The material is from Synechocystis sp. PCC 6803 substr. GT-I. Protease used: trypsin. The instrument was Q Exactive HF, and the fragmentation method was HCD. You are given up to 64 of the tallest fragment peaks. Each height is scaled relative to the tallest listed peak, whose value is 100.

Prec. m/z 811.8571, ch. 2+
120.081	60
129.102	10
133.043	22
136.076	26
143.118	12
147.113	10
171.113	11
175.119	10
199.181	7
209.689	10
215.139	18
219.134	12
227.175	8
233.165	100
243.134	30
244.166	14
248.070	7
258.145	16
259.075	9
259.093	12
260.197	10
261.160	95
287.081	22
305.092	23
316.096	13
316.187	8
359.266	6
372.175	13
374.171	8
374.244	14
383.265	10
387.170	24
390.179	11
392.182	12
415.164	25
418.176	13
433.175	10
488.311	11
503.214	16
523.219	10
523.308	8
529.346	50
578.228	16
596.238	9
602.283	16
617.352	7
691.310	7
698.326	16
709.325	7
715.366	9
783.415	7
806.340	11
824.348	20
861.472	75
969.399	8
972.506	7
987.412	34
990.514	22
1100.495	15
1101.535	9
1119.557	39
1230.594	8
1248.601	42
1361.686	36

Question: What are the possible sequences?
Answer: EM(ox)GVYLDYIC(cam)SGLS
P(correct): 0.99

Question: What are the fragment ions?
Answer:
m/z 219.134: y2
m/z 523.219: y5
m/z 433.175: b4
m/z 596.238: b5
m/z 709.325: b6
m/z 824.348: b7
m/z 987.412: b8
m/z 1100.495: b9
m/z 258.145: y3-H2O
m/z 259.075: b2-H2O
m/z 316.096: b3-H2O
m/z 415.164: b4-H2O
m/z 578.228: b5-H2O
m/z 691.310: b6-H2O
m/z 806.340: b7-H2O
m/z 969.399: b8-H2O
m/z 287.081: internal C(cam)SG-H2O
m/z 305.092: internal C(cam)SG
m/z 392.182: internal YLD
m/z 418.176: internal IC(cam)SG
m/z 133.043: Imm-C(cam)
m/z 136.076: Imm-Y
Looks chimeric with: FLLEEEPFEEVLK, 2+, precursor 811.42. Ions: y1 147.113, y2 260.197, b2 261.160, y3 359.266, b3 374.244, y4 488.311, y5 617.352, y7 861.472, y8 990.514, y9 1119.557, y10 1248.601, y11 1361.686